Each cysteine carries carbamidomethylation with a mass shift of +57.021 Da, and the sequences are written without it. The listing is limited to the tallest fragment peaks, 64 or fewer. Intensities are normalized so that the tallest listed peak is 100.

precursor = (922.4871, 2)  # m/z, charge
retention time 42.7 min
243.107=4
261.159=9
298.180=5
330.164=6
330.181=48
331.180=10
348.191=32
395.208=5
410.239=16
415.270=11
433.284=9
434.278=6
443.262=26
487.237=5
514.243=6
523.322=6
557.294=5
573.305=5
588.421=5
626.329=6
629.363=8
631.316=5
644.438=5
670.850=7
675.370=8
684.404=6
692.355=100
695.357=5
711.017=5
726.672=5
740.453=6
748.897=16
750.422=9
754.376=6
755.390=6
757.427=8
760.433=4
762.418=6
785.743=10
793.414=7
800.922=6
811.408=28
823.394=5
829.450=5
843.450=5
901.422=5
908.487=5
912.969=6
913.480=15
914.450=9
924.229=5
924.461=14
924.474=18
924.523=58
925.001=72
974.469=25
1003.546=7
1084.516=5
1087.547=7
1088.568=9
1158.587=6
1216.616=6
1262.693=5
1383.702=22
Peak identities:
811.408: y7
974.469: y8
1087.547: y9
1158.587: y10
1383.702: y13
692.355: y13++
748.897: y14++
261.159: b2
348.191: b3
629.363: b6
757.427: b8
330.181: b3-H2O
443.262: b4-H2O
913.480: parent-H2O++
410.239: internal PAGAI
573.305: internal PAGAIY
Candidate: LFSLPAGAIYGPYVYGR - high
Monoisotopic mass: 1842.9669 Da
Share of listed intensity explained: 46%
Bonds covered: 8 of 16
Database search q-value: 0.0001
Measured neutral mass: 1842.960 Da
Residues whose order the peaks leave open: L1-F2, P5-A6, G11-R17

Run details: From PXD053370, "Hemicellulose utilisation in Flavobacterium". Material from Flavobacterium sp. F52 was analysed. Recorded for this sample: material: whole cells; medium: minimal A medium with glucose. Digested with trypsin. Instrument used: Orbitrap Fusion.